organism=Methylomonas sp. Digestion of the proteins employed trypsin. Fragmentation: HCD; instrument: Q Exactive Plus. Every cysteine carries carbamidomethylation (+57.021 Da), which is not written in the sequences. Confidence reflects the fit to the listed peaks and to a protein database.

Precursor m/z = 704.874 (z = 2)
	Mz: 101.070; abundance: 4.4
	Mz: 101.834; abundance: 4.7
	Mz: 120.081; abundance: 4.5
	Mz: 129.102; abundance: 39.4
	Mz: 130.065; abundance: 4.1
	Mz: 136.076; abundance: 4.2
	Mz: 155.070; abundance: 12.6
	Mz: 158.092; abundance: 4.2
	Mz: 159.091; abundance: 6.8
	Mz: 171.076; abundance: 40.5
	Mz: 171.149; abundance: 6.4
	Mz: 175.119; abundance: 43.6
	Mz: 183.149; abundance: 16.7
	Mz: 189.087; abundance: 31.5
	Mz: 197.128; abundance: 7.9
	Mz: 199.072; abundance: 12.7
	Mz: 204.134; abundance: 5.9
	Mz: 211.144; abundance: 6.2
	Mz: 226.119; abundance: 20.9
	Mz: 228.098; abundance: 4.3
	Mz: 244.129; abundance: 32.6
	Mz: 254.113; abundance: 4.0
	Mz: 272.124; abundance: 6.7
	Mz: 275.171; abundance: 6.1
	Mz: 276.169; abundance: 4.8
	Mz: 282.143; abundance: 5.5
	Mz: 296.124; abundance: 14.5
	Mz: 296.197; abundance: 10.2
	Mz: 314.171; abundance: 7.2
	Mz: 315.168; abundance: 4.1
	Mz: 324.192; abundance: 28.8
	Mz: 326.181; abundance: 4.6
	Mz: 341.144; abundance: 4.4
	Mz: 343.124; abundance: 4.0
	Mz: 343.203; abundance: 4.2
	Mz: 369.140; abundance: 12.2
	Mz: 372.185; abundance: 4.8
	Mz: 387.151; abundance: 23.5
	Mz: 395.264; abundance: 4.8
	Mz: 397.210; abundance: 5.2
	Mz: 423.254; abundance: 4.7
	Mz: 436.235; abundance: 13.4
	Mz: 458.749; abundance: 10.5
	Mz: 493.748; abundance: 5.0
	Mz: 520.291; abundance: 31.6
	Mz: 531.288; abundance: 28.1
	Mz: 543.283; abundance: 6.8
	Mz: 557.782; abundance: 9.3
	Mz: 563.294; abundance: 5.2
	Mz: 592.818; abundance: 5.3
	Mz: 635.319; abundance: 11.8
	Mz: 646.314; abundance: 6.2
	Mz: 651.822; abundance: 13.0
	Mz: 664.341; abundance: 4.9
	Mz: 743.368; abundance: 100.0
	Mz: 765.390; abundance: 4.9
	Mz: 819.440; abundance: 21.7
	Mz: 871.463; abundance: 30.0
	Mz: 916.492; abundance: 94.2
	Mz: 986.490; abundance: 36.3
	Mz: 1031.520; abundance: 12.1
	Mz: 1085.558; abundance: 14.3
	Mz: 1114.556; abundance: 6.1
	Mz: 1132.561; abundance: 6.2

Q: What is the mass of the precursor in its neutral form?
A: Subtract 1.00728 from the m/z and multiply the result by 2: 1407.733 Da.

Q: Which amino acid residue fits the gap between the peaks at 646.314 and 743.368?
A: Observed difference: 97.054. Matching residue: proline (P). Residue mass: 97.053.

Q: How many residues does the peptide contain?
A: Peptide length = 12 residues.

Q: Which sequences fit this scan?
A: (-17.03)-QIVVDKPDQLDR
How sure: 0.99

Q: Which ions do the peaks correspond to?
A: {"743.368": "y6", "175.119": "y1", "986.490": "y8", "871.463": "y7", "324.192": "b3", "531.288": "y4", "1085.558": "y9", "436.235": "y7++", "296.197": "a3", "197.128": "a2", "314.171": "int(VVD)", "543.283": "y9++", "646.314": "y5", "592.818": "y10++", "493.748": "y8++", "372.185": "y6++", "341.144": "int(PDQ)", "101.070": "immonium Q", "158.092": "y1-NH3"}